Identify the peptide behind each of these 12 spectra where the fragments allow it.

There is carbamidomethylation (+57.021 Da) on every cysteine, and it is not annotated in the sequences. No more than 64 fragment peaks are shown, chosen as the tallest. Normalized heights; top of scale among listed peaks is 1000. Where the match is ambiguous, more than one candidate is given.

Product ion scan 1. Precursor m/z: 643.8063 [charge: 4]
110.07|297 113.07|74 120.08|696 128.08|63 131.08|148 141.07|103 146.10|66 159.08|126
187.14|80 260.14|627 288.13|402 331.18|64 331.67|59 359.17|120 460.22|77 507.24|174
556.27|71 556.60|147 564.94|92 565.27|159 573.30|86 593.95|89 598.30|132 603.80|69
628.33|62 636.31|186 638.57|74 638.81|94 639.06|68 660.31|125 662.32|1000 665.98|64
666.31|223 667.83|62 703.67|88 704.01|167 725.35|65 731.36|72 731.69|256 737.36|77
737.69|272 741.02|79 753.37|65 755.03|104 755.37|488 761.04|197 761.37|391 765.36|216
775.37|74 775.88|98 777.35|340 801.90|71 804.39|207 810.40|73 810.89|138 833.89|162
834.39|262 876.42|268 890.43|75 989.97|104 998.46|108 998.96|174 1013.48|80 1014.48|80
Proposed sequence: [Carbamyl]-TFATLSELHCDKLHVDPENFR - 99%
Peak labels:
y4 565.27
y5 +P 662.32
y5(2+) 331.67
y6 +D 777.35
y7 +V 876.42
y8 +H 1013.48
y8(2+) 507.24
y12(2+) 765.36
y13(2+) +H 833.89
y13(3+) 556.27
y14(2+) +L 890.43
y14(3+) 593.95
y16(3+) +SE 665.98
y17(3+) +L 703.67
y18(3+) +T 737.36
y19(3+) +A 761.04
imm H 110.07
imm F 120.08
y17(3+) iso1 704.01
y19(3+) iso1 761.37
y13(2+) iso1 834.39
y8 iso1 1014.48

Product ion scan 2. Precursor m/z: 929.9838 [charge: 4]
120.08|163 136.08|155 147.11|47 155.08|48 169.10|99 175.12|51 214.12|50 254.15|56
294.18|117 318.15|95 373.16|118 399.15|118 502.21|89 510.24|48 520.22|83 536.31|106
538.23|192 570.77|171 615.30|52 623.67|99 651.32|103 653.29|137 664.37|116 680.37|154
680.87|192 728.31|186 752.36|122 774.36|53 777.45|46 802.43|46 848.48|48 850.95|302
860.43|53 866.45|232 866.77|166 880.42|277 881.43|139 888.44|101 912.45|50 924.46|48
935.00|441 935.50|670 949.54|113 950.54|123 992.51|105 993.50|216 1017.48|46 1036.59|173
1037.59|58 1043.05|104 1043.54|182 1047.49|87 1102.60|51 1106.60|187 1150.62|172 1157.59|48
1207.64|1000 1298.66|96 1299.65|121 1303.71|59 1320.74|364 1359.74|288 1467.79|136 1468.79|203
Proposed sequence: PN[Deamidated]NVKVAVCDIPPRGLKMASTFIGNSTAIQELFK - 35% or PNN[Deamidated]VKVAVCDIPPRGLKMASTFIGNSTAIQELFK - 30% or PNNVKVAVCDIPPRGLKMASTFIGNSTAIQELFK picked at isotope +1 - 20%
Peak labels under the best match:
y1 +K 147.11
y2 +F 294.18
y4 +EL 536.31
y5 +Q 664.37
y6 +I 777.45
y7 +A 848.48
y8 +T 949.54
y10 +NS 1150.62
y11 +G 1207.64
y12 +I 1320.74
y13 +F 1467.79
b16(2+) 866.45
y12-NH3 1303.71
imm F 120.08
y8 iso1 950.54
y13 iso1 1468.79

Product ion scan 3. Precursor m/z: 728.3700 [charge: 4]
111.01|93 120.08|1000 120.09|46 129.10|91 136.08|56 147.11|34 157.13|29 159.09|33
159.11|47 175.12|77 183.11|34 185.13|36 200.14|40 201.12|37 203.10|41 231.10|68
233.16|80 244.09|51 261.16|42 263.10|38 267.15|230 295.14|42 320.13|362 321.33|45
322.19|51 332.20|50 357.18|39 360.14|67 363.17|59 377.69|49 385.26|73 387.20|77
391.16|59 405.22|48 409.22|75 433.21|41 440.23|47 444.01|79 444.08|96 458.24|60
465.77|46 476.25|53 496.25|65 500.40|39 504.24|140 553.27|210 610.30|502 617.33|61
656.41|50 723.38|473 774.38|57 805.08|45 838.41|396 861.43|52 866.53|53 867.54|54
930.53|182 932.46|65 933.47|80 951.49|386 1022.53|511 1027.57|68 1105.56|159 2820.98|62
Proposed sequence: [Acetyl]-PTFVRSIPDGSEKGDFIALDLGGSSFR - 90%
Peak labels:
y1 +R 175.12
y2 +F 322.19
y3 +S 409.22
y4 +S 496.25
y5 +G 553.27
y6 +G 610.30
y7 +L 723.38
y8 +D 838.41
y9 +L 951.49
y9(2+) 476.25
y10 +A 1022.53
y9-H2O 933.47
int. IA-CO 157.13
int. SI-H2O 183.11
int. IA 185.13
int. SI 201.12
int. FI-CO 233.16
int. FI 261.16
int. DF 263.10
int. GDF 320.13
int. FIA 332.20
int. GDFI 433.21
imm F 120.08

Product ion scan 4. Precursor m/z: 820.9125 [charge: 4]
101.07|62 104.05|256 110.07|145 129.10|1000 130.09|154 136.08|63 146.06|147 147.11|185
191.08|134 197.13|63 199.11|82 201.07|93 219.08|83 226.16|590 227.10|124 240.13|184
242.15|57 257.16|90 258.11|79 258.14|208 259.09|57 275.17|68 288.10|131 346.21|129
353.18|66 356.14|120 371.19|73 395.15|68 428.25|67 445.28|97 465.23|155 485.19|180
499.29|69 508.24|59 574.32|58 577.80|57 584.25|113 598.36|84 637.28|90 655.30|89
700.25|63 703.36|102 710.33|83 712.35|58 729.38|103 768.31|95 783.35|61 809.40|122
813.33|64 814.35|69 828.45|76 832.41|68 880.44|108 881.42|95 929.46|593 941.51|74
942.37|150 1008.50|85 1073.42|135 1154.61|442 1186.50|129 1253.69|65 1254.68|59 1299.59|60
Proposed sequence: MSSPCHIEMILTEKEQIVPKPEEEVAQK - 99%
Peak labels:
y1 +K 147.11
y2 +Q 275.17
y3 +A 346.21
y4 +V 445.28
y5 +E 574.32
y6 +E 703.36
y7 +E 832.41
y8 +P 929.46
y8(2+) 465.23
y10 +PK 1154.61
y10(2+) 577.80
b2 +MS 219.08
b6 700.25
b7 +I 813.33
b8 +E 942.37
b9 +M 1073.42
b10 +I 1186.50
b11 +L 1299.59
y1-H2O 129.10
y1-NH3 130.09
y2-H2O 257.16
y2-NH3 258.14
y4-NH3 428.25
b2-H2O 201.07
b3-H2O 288.10
a2 191.08
int. VP 197.13
int. PE-CO 199.11
int. PK 226.16
int. PE 227.10
int. QI 242.15
int. EQ 258.11
int. EE 259.09
int. EQI-H2O 353.18
int. PEE 356.14
int. EQI 371.19
int. PCH 395.15
int. PEEE 485.19
int. KEQI 499.29
int. PCHI 508.24
int. PEEEV 584.25
int. PCHIE 637.28
int. PEEEVA 655.30
int. PKPEEE 710.33
int. PCHIEM 768.31
imm Q 101.07
imm M 104.05
imm H 110.07

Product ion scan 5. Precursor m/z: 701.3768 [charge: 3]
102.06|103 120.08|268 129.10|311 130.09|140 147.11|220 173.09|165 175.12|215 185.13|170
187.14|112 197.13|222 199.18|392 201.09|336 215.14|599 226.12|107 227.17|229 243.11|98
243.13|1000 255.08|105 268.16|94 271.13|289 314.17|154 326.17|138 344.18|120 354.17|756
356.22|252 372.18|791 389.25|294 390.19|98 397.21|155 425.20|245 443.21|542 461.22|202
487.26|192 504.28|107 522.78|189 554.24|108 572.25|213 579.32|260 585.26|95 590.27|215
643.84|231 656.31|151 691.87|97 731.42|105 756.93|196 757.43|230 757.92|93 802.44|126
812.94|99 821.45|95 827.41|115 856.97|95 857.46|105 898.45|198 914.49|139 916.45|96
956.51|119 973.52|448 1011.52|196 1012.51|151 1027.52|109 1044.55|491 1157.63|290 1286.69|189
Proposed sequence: [Acetyl]-YLAAEILELAGNAARDNKK - 99%
Peak labels:
y1 +K 147.11
y3 +NK 389.25
y4 +D 504.28
y6 +AR 731.42
y7 +A 802.44
y9 +GN 973.52
y9(2+) 487.26
y10 +A 1044.55
y10(2+) 522.78
y11 +L 1157.63
y11(2+) 579.32
y12 +E 1286.69
y12(2+) 643.84
y14(2+) +IL 756.93
y15(2+) +E 821.45
y16(2+) +A 856.97
y1-H2O 129.10
y1-NH3 130.09
y10-NH3 1027.52
y13-NH3(2+) 691.87
y15-NH3(2+) 812.94
int. AGN 243.11
int. AEI 314.17
int. EIL 356.22
imm E 102.06
y14(2+) iso1 757.43

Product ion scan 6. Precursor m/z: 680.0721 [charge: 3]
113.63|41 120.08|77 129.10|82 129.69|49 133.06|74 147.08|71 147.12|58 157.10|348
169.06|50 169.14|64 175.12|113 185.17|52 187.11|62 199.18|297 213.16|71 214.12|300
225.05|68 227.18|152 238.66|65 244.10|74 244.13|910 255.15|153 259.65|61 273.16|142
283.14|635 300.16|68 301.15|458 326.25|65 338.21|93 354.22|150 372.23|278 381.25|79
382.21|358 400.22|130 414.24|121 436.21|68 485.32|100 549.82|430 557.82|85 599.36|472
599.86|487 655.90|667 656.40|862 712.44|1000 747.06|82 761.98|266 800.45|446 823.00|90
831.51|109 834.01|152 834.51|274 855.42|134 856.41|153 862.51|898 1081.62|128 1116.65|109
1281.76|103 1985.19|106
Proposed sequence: SKVGGSVLLVAARPPGFQVR - 85%
Peak labels:
y1 +R 175.12
y7 800.45
y10(2+) +AAR 549.82
y11(2+) +V 599.36
y12(2+) +L 655.90
y13(2+) +L 712.44
y14(2+) +V 761.98
y17(2+) +GGS 862.51
b4 372.23
b4-H2O 354.22
int. VGG 214.12
int. GSV 244.13
int. VGGS 301.15
int. VLL 326.25
imm F 120.08
y11(2+) iso1 599.86
y12(2+) iso1 656.40

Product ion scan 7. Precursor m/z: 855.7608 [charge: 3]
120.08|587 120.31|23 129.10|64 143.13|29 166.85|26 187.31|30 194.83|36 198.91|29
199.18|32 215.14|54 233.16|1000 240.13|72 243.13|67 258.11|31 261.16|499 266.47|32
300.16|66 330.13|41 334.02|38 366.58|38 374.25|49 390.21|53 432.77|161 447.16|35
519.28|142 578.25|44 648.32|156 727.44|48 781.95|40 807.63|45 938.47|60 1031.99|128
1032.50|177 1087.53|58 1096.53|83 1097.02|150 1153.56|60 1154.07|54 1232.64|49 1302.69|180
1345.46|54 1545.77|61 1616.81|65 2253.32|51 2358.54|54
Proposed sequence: FIIEGMEEAGSVALEELVEKEKD - 90%
Peak labels:
y4 519.28
y5 +E 648.32
y11 1302.69
y15 1616.81
y19(2+) 1031.99
y20(2+) +E 1096.53
b2 +FI 261.16
b3 +I 374.25
y20-H2O(2+) 1087.53
a2 233.16
int. IE-CO 215.14
int. IE 243.13
int. EAG 258.11
int. IEG 300.16
int. EEA 330.13
int. EGME 447.16
imm F 120.08
y20(2+) iso1 1097.02

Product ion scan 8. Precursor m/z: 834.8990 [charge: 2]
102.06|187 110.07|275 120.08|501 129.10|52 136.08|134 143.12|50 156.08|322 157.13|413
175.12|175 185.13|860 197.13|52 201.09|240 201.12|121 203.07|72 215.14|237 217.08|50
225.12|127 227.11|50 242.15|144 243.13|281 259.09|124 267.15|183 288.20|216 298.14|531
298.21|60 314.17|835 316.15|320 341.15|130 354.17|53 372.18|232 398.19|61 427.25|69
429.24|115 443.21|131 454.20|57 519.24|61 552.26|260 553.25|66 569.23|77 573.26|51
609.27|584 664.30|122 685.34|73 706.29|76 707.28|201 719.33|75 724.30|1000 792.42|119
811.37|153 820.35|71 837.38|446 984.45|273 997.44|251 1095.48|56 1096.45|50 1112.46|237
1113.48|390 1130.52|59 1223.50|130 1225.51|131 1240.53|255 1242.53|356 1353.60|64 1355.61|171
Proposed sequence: LAELEEFIN[Deamidated]GPNNAH - 99%
Peak labels:
y1 +H 156.08
y2 +A 227.11
y3 +N 341.15
y5 +PN 552.26
y6 +G 609.27
y7 +N[Deamidated] 724.30
y8 +I 837.38
y9 +F 984.45
y10 +E 1113.48
y11 +E 1242.53
y12 +L 1355.61
b2 +LA 185.13
b3 +E 314.17
b4 +L 427.25
b6 +EE 685.34
y7-NH3 707.28
y8-NH3 820.35
y10-H2O 1095.48
y10-NH3 1096.45
y11-NH3 1225.51
a2 157.13
int. AE 201.09
int. EL-CO 215.14
int. EL-H2O 225.12
int. EL 243.13
int. EE 259.09
int. ELE 372.18
int. AELE 443.21
int. LEEF 519.24
imm E 102.06
imm H 110.07
imm F 120.08

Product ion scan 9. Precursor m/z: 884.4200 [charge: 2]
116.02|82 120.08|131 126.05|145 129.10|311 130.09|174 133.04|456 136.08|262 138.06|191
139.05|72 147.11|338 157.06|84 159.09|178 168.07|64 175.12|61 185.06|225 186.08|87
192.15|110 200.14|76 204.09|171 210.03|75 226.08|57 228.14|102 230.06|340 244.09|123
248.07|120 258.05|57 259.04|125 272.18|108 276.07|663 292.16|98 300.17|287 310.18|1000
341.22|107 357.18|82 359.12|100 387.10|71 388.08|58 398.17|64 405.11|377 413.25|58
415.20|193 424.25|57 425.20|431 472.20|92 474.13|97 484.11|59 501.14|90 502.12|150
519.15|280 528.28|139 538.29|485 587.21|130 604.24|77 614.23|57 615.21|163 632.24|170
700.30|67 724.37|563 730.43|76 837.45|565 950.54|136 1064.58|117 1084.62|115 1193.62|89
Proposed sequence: [Acetyl]-EKCDENILWLDYK - 90% or EK[Acetyl]CDENILWLDYK - 10%
Localization is not certain.
Peak labels under the best match:
y1 +K 147.11
y2 +Y 310.18
y3 +D 425.20
y4 +L 538.29
y5 +W 724.37
y6 +L 837.45
y7 +I 950.54
y8 +N 1064.58
y9 +E 1193.62
y1-H2O 129.10
y1-NH3 130.09
y2-H2O 292.16
int. NIL 341.22
int. ENI 357.18
int. DEN 359.12
int. CDE-H2O 387.10
int. CDE 405.11
int. ILW 413.25
int. WLD 415.20
int. DENI 472.20
int. CDEN 519.15
int. LWLD 528.28
imm C(cam) 133.04
imm Y 136.08
imm W 159.09

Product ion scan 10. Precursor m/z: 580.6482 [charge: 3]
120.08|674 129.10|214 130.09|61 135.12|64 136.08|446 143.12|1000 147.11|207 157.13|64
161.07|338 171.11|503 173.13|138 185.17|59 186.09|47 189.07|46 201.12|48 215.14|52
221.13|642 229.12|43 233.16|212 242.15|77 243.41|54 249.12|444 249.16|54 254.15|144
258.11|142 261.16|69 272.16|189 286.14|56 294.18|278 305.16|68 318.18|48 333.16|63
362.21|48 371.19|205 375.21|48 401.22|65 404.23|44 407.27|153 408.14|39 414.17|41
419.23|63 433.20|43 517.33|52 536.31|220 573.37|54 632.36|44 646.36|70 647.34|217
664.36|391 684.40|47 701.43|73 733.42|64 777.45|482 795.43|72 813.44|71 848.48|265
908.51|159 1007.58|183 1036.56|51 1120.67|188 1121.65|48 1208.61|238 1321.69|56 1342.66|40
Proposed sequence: AVTFIGN[Deamidated]STAIQELFK - 98%
Peak labels:
y1 +K 147.11
y2 +F 294.18
y3 +L 407.27
y4 +E 536.31
y5 +Q 664.36
y6 +I 777.45
y7 +A 848.48
y9 +ST 1036.56
y11 +GN[Deamidated] 1208.61
y12 +I 1321.69
b2 +AV 171.11
b3 +T 272.16
b4 +F 419.23
y1-H2O 129.10
y1-NH3 130.09
y5-H2O 646.36
y5-NH3 647.34
b3-H2O 254.15
b4-H2O 401.22
a2 143.12
int. VT-CO 173.13
int. VT 201.12
int. TF-CO 221.13
int. FI-CO 233.16
int. IQ 242.15
int. TF 249.12
int. QE 258.11
int. FI 261.16
int. IGN[Deamidated] 286.14
int. FIG 318.18
int. TFI 362.21
int. IQE 371.19
imm F 120.08

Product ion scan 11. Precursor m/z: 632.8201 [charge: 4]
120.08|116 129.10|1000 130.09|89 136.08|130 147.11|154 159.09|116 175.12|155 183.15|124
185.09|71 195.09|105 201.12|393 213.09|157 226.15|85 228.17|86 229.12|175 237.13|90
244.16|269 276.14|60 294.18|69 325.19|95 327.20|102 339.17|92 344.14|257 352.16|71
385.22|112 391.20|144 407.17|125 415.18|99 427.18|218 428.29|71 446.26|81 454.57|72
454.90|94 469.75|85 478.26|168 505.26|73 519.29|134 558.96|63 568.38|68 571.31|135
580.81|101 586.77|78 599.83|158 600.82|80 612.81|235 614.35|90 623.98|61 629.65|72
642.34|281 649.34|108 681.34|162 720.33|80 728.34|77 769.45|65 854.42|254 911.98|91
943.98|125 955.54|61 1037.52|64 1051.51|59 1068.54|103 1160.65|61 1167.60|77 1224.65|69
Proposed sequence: KVDIDAPDVDVHGPDWHLKM[Oxidation]PK - 99%
Peak labels:
y1 +K 147.11
y2 +P 244.16
y3 +M[Oxidation] 391.20
y4 +K 519.29
y6(2+) +HL 385.22
y7(2+) +W 478.26
y10(2+) +GPD 612.81
y14(3+) 558.96
b2 +KV 228.17
b5 +DID 571.31
b6 +A 642.34
b8 +PD 854.42
b13(2+) 681.34
y1-H2O 129.10
y1-NH3 130.09
y2-H2O 226.15
y3-CH4SO 327.20
y5-CH4SO 568.38
y7-CH4SO(2+) 446.26
y7-NH3(2+) 469.75
y10-CH4SO(2+) 580.81
b3-H2O 325.19
a6 614.35
int. DID 344.14
int. DVH 352.16
int. HGPD 407.17
int. DIDA 415.18
int. PDVD 427.18
imm W 159.09

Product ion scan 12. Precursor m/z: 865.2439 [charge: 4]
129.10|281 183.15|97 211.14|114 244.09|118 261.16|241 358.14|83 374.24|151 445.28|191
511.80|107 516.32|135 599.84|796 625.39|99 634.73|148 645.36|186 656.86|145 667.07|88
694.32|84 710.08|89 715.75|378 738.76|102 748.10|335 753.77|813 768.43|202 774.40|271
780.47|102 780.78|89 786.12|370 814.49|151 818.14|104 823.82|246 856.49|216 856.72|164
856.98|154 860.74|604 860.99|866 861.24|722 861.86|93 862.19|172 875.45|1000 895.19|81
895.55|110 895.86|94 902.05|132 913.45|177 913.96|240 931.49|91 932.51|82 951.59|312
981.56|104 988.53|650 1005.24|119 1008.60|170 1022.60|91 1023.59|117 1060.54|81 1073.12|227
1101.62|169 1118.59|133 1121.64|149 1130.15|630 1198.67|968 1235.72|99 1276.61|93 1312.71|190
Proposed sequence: KIITTTNLHPVKIVMLVNENPLLTEEAALNK picked at isotope +1 - 90%
Peak labels:
y2 +NK 261.16
y3 +L 374.24
y4 +A 445.28
y5 +A 516.32
y6 +E 645.36
y7 +E 774.40
y8 +T 875.45
y9 +L 988.53
y10 +L 1101.62
y11 +P 1198.67
y11(2+) 599.84
y12 +N 1312.71
y12(2+) 656.86
b9 1022.60
b9(2+) 511.80
b16(2+) 902.05
b17(2+) +V 951.59
b17(3+) 634.73
b18(2+) +N 1008.60
b19(2+) +E 1073.12
b19(3+) 715.75
b20(2+) +N 1130.15
b20(3+) 753.77
b21(3+) +P 786.12
b22(3+) +L 823.82
b24(3+) +LT 895.19
y1-H2O 129.10
b20-NH3(2+) 1121.64
prec-NH3(4+) 860.74
int. PL-CO 183.15
int. PL 211.14
int. NE 244.09
int. NEN 358.14
prec-NH3(4+) iso1 860.99
prec-NH3(4+) iso2 861.24

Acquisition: The sample derives from Homo sapiens. Fragmentation was carried out by HCD.